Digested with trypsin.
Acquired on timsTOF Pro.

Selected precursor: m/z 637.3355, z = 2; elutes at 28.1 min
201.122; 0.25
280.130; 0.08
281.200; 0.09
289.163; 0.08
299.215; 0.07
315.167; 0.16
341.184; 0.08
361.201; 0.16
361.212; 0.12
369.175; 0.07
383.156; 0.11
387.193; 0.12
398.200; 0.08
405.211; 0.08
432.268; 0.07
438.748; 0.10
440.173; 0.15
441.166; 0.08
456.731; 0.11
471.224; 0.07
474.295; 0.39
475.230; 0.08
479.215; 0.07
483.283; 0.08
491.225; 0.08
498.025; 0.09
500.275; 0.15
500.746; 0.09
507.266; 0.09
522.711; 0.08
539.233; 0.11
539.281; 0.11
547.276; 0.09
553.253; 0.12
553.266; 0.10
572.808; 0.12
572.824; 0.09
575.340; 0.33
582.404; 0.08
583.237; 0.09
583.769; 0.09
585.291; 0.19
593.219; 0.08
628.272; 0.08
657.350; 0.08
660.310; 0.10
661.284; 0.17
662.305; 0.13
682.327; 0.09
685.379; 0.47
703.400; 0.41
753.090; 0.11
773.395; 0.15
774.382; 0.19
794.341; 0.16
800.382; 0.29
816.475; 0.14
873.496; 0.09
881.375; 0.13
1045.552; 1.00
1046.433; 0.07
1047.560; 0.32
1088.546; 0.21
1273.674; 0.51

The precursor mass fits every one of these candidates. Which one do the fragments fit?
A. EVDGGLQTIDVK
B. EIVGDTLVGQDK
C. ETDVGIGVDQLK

The answer is EVDGGLQTIDVK, option A. The b and y ion matches total 9 for A, 1 for B and 1 for C.

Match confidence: 0.99
Ions assigned: 361.21 [y3]; 474.30 [y4]; 575.34 [y5]; 703.40 [y6]; 816.48 [y7]; 873.50 [y8]; 1045.55 [y10]; 572.81 [y11^2]; 800.38 [b8]; 685.38 [y6-H2O]; 383.16 [b4-H2O]; 440.17 [b5-H2O]; 553.27 [b6-H2O]; 201.12 [a2]